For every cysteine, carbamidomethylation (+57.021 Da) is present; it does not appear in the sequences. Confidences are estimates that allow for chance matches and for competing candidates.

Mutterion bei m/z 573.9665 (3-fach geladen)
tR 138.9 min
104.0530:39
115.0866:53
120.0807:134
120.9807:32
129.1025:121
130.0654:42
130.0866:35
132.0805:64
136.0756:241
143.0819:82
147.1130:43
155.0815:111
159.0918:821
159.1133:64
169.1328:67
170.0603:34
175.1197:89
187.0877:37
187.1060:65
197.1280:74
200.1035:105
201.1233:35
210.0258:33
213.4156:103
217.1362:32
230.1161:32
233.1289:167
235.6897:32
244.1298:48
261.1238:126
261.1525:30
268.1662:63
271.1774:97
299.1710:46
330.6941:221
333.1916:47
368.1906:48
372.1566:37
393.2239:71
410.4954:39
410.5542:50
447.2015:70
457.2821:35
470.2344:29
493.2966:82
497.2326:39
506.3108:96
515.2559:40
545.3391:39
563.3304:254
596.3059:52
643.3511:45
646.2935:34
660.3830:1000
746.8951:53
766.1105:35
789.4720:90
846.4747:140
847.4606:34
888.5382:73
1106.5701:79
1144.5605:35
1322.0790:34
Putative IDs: {"AAGVSVEPYWPGLFAR": 0.99}
Mods: none
Precursor error: -0.2 ppm
Intensity explained: 72%
Cleavages seen: 10 of 15
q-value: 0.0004
From protein: Large ribosomal subunit protein P1 (DPMN_183119, A0A9D4DGM2)
Neutral mass: 1718.878 Da
Stretches of unproven order: S5-E7, P8-Y9, F14-A15
Assigned peaks:
104.0530:39 = n/a
115.0866:53 = a2
120.0807:134 = F immonium
120.9807:32 = n/a
129.1025:121 = n/a
130.0654:42 = n/a
130.0866:35 = n/a
132.0805:64 = n/a
136.0756:241 = Y immonium
143.0819:82 = b2
147.1130:43 = n/a
155.0815:111 = internal PG
159.0918:821 = W immonium
159.1133:64 = internal VS-CO
169.1328:67 = n/a
170.0603:34 = n/a
175.1197:89 = y1
187.0877:37 = n/a
187.1060:65 = internal VS
197.1280:74 = n/a
200.1035:105 = b3
201.1233:35 = n/a
210.0258:33 = n/a
213.4156:103 = n/a
217.1362:32 = n/a
230.1161:32 = n/a
233.1289:167 = internal PY-CO
235.6897:32 = n/a
244.1298:48 = internal GVS
261.1238:126 = internal PY
261.1525:30 = n/a
268.1662:63 = internal PGL
271.1774:97 = a4
299.1710:46 = b4
330.6941:221 = y6^2
333.1916:47 = n/a
368.1906:48 = b5-H2O
372.1566:37 = n/a
393.2239:71 = y3
410.4954:39 = n/a
410.5542:50 = n/a
447.2015:70 = internal PYW
457.2821:35 = n/a
470.2344:29 = n/a
493.2966:82 = n/a
497.2326:39 = n/a
506.3108:96 = y4
515.2559:40 = n/a
545.3391:39 = n/a
563.3304:254 = y5
596.3059:52 = b7-H2O
643.3511:45 = y6-NH3
646.2935:34 = n/a
660.3830:1000 = y6
746.8951:53 = n/a
766.1105:35 = n/a
789.4720:90 = n/a
846.4747:140 = y7
847.4606:34 = n/a
888.5382:73 = n/a
1106.5701:79 = y9
1144.5605:35 = n/a
1322.0790:34 = n/a

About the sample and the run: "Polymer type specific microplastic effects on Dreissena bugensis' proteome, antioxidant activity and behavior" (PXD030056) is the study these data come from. Source organism: Dreissena rostriformis bugensis. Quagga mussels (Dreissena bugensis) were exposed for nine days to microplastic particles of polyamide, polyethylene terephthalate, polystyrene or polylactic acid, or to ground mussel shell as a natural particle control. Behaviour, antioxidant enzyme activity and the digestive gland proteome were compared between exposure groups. Sample conditions: material: digestive gland. Cleaved with trypsin. Instrument for these spectra: Q Exactive HF-X.